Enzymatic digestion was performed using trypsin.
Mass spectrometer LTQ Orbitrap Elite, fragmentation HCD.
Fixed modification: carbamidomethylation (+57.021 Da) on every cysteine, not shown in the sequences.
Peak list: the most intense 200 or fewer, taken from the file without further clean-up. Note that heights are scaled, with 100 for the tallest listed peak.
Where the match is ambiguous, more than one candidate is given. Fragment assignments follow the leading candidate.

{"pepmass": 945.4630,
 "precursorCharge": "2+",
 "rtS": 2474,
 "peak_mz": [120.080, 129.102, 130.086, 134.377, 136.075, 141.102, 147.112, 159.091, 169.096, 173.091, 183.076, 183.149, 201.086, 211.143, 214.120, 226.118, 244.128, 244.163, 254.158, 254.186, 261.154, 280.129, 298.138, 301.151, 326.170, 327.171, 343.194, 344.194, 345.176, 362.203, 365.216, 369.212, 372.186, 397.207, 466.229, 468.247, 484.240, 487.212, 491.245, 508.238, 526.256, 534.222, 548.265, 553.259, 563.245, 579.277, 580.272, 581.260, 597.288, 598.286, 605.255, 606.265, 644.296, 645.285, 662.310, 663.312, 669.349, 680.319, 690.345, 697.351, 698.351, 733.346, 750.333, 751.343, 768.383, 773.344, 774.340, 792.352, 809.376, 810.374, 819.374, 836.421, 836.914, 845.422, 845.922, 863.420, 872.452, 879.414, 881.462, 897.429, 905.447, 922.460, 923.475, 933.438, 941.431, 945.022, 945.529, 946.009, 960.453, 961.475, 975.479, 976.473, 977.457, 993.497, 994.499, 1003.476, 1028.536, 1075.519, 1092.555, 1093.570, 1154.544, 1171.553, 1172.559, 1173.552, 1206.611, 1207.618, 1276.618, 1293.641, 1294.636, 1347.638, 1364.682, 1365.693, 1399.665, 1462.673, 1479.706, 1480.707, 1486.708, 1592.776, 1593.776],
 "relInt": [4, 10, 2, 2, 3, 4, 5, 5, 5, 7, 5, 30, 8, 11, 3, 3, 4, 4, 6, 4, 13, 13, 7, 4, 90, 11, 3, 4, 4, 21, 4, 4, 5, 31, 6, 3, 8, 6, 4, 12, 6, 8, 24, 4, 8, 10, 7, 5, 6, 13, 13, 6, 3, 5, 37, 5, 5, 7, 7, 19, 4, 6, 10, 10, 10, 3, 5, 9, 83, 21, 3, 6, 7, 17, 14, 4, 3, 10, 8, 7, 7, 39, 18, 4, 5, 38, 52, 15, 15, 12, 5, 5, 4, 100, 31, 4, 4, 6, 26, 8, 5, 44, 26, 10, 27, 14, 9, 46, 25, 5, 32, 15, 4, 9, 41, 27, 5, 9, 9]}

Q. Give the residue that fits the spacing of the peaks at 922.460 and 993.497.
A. The match is alanine (A): gap 71.037, residue mass 71.037.

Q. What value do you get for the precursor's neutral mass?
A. M = (m/z − 1.00728) × 2 = 1888.911 Da.

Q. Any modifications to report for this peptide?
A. Modifications to report: none.

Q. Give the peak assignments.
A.
120.080: immonium F
129.102: y1-H2O
130.086: y1-NH3
141.102: internal AP-CO
147.112: y1
169.096: internal AP
173.091: a2
183.076: b2-H2O
183.149: internal PL-CO
201.086: b2
211.143: internal PL
214.120: internal NV
244.128: y2-NH3
261.154: y2
280.129: b3-H2O
298.138: b3
301.151: internal SNV
326.170: internal PLD
327.171: internal PLD+i
344.194: y3-H2O
345.176: y3-NH3
362.203: y3
372.186: internal ASNV
397.207: internal APLD
484.240: internal PLDAS
491.245: y4
508.238: b5-H2O
526.256: b5
548.265: y5
579.277: b6-H2O
597.288: b6
644.296: y6-H2O
645.285: y6-NH3
662.310: y6
663.312: y6+i
792.352: y7-NH3
809.376: y7
810.374: y7+i
836.421: y16-H2O²⁺
836.914: y16-NH3²⁺
845.422: y16²⁺
845.922: y16²⁺+i
879.414: b9-H2O
897.429: b9
905.447: y8-NH3
922.460: y8
975.479: y9-H2O
993.497: y9
994.499: y9+i
1092.555: y10
1206.611: y11
1207.618: y11+i
1276.618: y12-NH3
1293.641: y12
1294.636: y12+i
1347.638: y13-NH3
1364.682: y13
1365.693: y13+i
1399.665: b14
1462.673: y14-NH3
1479.706: y14
1480.707: y14+i
1592.776: y15
1593.776: y15+i

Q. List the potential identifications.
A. EAPLDASNVAIFNGETNK [99%]

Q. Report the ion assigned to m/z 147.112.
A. The peak at m/z 147.112 comes from y1, that is, the last residue (K), charge 1+.

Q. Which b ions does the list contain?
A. b2, b3, b5, b6, b9 and b14.

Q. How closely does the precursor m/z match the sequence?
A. With a calculated m/z of 945.4656, the error comes to -2.8 ppm.